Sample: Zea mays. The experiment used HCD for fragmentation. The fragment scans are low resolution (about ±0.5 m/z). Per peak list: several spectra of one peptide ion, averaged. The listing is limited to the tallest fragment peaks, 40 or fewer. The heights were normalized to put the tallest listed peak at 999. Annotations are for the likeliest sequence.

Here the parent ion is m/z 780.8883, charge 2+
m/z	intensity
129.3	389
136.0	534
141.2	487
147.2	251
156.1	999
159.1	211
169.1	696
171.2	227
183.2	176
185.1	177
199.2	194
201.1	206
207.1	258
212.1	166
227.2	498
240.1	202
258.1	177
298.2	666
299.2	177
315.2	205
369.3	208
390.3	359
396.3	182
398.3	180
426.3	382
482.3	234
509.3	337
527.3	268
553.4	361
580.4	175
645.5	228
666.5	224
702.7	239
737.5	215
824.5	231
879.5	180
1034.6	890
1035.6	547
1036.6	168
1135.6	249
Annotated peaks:
y(1) +H: 156.1
y(2) +A: 227.2
y(3) +Y: 390.3
y(4) +Y: 553.4
y(5) +L: 666.5
y(9): 1034.6
y(10) +T: 1135.6
b(2) +PA: 169.1
b(3) +E: 298.2
b(4) +Q: 426.3
b(5) +T: 527.3
b(5)-H2O: 509.3
a(2): 141.2
a(4): 398.3
y(6) or b(7): 737.5
y(7) or b(8): 824.5
imm(Y): 136.0
y(9) M+1: 1035.6
Peptide candidates:
1) PAEQTPLSALYYAH (0.99)
Mods: none
Molecular formula: C72H105N17O22
Intensity explained: 64%
Cleavages seen: 9 of 13
Stretches of unproven order: P1-A2, P6-A9